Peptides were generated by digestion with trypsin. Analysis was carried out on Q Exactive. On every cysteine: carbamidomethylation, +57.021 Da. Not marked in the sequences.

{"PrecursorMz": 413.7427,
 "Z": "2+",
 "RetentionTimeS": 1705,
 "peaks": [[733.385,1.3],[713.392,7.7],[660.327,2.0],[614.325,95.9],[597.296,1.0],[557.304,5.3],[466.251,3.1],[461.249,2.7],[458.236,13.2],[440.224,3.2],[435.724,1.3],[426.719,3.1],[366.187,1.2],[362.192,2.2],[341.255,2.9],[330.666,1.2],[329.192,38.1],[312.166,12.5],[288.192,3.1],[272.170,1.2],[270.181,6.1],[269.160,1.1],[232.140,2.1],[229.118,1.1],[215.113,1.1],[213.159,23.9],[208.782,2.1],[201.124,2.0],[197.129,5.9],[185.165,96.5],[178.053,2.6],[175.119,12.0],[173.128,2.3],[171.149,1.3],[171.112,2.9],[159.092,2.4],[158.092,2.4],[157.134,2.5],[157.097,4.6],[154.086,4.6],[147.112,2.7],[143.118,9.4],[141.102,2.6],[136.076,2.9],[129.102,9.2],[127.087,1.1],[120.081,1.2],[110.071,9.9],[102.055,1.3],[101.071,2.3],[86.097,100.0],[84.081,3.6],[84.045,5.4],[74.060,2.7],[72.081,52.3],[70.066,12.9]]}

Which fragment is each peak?
70.066 is Imm-P, 72.081 is Imm-V, 84.045 is Imm-E-H2O, 86.097 is Imm-L/I, 102.055 is Imm-E, 129.102 is int VG-CO, 157.097 is int VG, 158.092 is y1-NH3, 175.119 is y1, 185.165 is a2, 201.124 is int VE-CO, 213.159 is b2, 215.113 is y2-NH3, 229.118 is int VE, 232.140 is y2, 270.181 is b3, 312.166 is y3-NH3, 329.192 is y3, 440.224 is y4-H2O, 458.236 is y4, 557.304 is y5, 597.296 is y6-NH3, 614.325 is y6, 713.392 is y7

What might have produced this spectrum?
LVGVEPGR [99%]

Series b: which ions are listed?
b2 and b3.

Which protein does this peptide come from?
Aminotransferase class V (RAM_32530, A0A9R0UBF3), residues 62 to 69.

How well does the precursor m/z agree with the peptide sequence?
The mass error is 0.0 ppm, as the calculated m/z is 413.7427.

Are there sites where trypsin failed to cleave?
Zero.